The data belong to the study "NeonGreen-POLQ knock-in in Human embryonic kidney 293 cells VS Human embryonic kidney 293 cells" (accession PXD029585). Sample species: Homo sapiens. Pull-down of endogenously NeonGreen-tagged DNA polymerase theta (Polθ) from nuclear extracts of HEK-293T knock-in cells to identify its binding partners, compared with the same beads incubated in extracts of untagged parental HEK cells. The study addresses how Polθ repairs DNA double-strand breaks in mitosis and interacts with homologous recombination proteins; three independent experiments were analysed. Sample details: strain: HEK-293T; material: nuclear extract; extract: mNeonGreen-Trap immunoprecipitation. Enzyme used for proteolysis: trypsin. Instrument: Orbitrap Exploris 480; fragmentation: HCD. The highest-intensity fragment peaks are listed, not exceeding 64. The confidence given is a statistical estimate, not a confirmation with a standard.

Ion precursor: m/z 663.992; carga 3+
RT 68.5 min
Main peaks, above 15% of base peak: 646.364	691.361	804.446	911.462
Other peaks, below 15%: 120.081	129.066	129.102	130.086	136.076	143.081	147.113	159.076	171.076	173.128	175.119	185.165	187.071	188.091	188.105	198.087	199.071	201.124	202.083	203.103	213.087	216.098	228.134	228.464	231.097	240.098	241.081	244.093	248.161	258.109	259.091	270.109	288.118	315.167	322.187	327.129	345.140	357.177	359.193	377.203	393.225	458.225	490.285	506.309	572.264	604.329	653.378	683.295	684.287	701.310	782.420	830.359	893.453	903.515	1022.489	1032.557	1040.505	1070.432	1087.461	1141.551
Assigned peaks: y(1)-H2O 129.10; y(1)-NH3 130.09; y(1) 147.11; a(2) 188.11; b(2)-H2O 198.09; b(2)-NH3 199.07; b(2) 216.10; y(2) 248.16; int(ISN) 315.17; b(3)-H2O 327.13; b(3) 345.14; int(ELN) 357.18; y(3)-H2O 359.19; y(3) 377.20; b(4) 458.23; y(4) 490.29; b(5) 572.26; y(5) 604.33; b(6)-H2O 683.30; b(6)-NH3 684.29; y(6) 691.36; b(6) 701.31; y(7) 804.45; b(7) 830.36; y(8) 903.52; y(9) 1032.56; b(9)-NH3 1070.43; b(9) 1087.46
Putative IDs:
  NTELNEEQEVISNLETK, 99%
Calculated mass: 1988.9538 Da | Intensity explained: 34% | Backbone bonds with an ion: 15 of 16 | Protein: DNA polymerase theta (POLQ, O75417) | Position in protein: 1672-1688 | Organism: Homo sapiens
Another precursor seems to contribute: ADTEEEFLAFR, charge 2, m/z 664.31; its peaks: y(1) 175.12; b(2) 187.07; b(3) 288.12; y(2) 322.19; y(3) 393.23; y(4) 506.31; y(5) 653.38; y(6) 782.42; y(7) 911.46; y(8) 1040.51; y(9) 1141.55